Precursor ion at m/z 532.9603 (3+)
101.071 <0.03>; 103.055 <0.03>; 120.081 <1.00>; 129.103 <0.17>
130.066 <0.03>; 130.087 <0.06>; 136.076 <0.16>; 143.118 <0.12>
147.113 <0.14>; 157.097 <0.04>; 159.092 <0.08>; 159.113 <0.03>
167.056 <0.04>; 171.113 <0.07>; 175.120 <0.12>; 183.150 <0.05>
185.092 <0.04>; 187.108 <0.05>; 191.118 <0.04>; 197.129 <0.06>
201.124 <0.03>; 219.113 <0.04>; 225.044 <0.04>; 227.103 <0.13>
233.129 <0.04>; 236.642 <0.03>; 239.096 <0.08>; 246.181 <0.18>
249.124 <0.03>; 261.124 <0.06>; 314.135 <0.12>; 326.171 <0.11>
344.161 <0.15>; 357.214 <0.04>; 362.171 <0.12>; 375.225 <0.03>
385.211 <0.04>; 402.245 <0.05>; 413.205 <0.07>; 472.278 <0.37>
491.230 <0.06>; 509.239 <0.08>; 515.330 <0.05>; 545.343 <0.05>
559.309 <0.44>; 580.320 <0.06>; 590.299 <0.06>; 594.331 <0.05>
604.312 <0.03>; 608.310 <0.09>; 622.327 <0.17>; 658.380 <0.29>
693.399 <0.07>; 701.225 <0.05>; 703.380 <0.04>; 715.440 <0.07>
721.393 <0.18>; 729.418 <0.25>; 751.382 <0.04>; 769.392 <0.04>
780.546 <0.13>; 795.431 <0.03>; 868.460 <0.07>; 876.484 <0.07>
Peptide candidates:
#1 VPYTFLFAVSPEVK: almost certain, 99%
Theoretical neutral mass: 1595.8599 Da; Share of listed intensity explained: 81%; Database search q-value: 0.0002; Protein: Uncharacterized protein (Tb09.211.1390, Q38E16); Protein positions: 442-455; Species: Trypanosoma brucei; Order not shown by the fragments: V1-P2, Y3-F5
Fragment annotation: {"120.081": "Imm-F", "129.103": "y1-18", "130.087": "y1-17", "136.076": "Imm-Y", "143.118": "AV-28 internal", "147.113": "y1", "157.097": "SP-28 internal", "159.113": "VS-28 internal", "171.113": "AV internal", "185.092": "SP internal", "187.108": "VS internal", "191.118": "FA-28 internal", "197.129": "b2", "219.113": "FA internal", "227.103": "PE internal", "233.129": "PY-28 internal", "236.642": "y4^2", "246.181": "y2", "249.124": "TF internal", "261.124": "PY internal", "314.135": "SPE internal", "326.171": "PEV internal", "344.161": "PYT-18 internal", "357.214": "y3-18", "362.171": "PYT internal", "375.225": "y3", "413.205": "VSPE internal", "472.278": "y4", "509.239": "PYTF internal", "559.309": "y5", "590.299": "b5-18", "608.310": "b5", "622.327": "PYTFL internal", "658.380": "y6", "693.399": "a6", "703.380": "b6-18", "721.393": "b6", "729.418": "y7", "769.392": "PYTFLF internal", "868.460": "b7", "876.484": "y8"}

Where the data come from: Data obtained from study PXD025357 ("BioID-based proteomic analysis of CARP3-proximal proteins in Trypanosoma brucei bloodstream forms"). Organism of origin: Trypanosoma brucei. Sample details: material: cells; time: bloodstream form. Proteins were subjected to digestion with trypsin. The instrument used was Q Exactive. Note that fragments of known charge are reported as if singly charged.